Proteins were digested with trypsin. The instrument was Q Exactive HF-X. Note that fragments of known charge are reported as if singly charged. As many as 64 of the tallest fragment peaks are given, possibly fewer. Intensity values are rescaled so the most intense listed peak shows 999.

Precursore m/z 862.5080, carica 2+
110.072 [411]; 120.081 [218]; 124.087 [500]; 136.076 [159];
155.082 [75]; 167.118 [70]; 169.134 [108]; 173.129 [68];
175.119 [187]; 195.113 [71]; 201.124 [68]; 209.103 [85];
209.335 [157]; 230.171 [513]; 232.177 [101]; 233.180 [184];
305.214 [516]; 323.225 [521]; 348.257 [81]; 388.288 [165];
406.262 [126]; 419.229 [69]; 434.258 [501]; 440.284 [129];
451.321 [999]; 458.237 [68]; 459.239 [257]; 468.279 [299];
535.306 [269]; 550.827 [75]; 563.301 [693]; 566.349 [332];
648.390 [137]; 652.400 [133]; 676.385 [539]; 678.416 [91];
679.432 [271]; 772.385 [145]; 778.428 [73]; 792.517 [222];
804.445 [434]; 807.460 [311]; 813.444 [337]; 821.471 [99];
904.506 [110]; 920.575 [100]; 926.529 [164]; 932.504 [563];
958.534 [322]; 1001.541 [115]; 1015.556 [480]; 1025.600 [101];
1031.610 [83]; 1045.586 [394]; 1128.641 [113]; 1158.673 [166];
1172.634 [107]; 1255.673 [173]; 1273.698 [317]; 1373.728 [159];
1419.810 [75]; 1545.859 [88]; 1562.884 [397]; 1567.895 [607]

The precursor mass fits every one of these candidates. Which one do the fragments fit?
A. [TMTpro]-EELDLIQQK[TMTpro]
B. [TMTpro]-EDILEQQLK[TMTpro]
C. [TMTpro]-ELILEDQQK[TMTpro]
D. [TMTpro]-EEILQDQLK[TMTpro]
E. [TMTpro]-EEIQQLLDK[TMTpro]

E fits best.

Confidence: secure, 99%
Fragment annotation: y1 at 451.321; y2 at 566.349; y3 at 679.432; y4 at 792.517; y5 at 920.575; b1 at 434.258; b2 at 563.301; b3 at 676.385; b4 at 804.445; b5 at 932.504; b6 at 1045.586; b7 at 1158.673; b8 at 1273.698; y6-NH3 at 1031.610; a1 at 406.262; a2 at 535.306; a3 at 648.390; a5 at 904.506; cleaved tag at 305.214